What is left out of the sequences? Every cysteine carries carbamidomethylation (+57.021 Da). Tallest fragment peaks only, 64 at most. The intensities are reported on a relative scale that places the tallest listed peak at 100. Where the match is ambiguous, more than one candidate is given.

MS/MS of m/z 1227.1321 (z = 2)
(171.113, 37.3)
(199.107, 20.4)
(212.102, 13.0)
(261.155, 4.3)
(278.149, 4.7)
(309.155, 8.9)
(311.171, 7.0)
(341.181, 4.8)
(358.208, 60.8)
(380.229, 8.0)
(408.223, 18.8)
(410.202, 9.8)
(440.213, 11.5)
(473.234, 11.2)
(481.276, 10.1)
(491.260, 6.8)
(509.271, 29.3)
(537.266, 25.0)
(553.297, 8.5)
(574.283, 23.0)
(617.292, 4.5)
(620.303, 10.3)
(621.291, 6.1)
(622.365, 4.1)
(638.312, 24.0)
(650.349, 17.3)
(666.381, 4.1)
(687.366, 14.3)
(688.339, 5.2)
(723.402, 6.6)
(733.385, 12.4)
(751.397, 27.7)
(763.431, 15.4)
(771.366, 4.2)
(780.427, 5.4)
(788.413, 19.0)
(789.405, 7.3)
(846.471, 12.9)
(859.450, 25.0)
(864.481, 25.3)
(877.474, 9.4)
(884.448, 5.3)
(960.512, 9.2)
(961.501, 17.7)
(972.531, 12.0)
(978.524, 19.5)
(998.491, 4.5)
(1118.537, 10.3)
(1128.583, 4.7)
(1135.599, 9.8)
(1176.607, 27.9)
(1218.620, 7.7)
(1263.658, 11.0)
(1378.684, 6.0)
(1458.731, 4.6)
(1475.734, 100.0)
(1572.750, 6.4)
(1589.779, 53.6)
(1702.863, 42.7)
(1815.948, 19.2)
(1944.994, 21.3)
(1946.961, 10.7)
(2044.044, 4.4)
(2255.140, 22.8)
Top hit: TPPNVEILNPDQYIATITDPNK
ID confidence: very high
Modified residues: none
Calculated monoisotopic mass: 2452.2486 Da
Mass error: +0.4 ppm
Matched intensity: 90%
Backbone bonds with an ion: 19 of 21
Organism: Aquifex aeolicus
Assigned peaks: 261.155 -> y2 | 358.208 -> y3 | 473.234 -> y4 | 574.283 -> y5 | 687.366 -> y6 | 788.413 -> y7 | 859.450 -> y8 | 972.531 -> y9 | 1135.599 -> y10 | 1263.658 -> y11 | 1378.684 -> y12 | 1475.734 -> y13 | 1589.779 -> y14 | 1702.863 -> y15 | 1815.948 -> y16 | 1944.994 -> y17 | 2044.044 -> y18 | 2255.140 -> y20 | 1176.607 -> y21 2+ | 199.107 -> b2 | 410.202 -> b4 | 509.271 -> b5 | 638.312 -> b6 | 751.397 -> b7 | 864.481 -> b8 | 978.524 -> b9 | 341.181 -> y3-NH3 | 1572.750 -> y14-NH3 | 278.149 -> b3-H2O | 491.260 -> b5-H2O | 620.303 -> b6-H2O | 621.291 -> b6-NH3 | 733.385 -> b7-H2O | 846.471 -> b8-H2O | 960.512 -> b9-H2O | 961.501 -> b9-NH3 | 171.113 -> a2 | 481.276 -> a5 | 723.402 -> a7 | 1218.620 -> prec-NH3 2+ | 212.102 -> int(PN) | 309.155 -> int(PPN) | 311.171 -> int(PNV) | 408.223 -> int(PPNV) | 440.213 -> int(PNVE) | 537.266 -> int(PPNVE) | 553.297 -> int(PNVEI) | 617.292 -> int(PDQYI) | 650.349 -> int(PPNVEI) | 666.381 -> int(PNVEIL)

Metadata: The sample was obtained from Aquifex aeolicus. Proteins were proteolysed with trypsin. The instrument was Q Exactive, and the fragmentation method was HCD.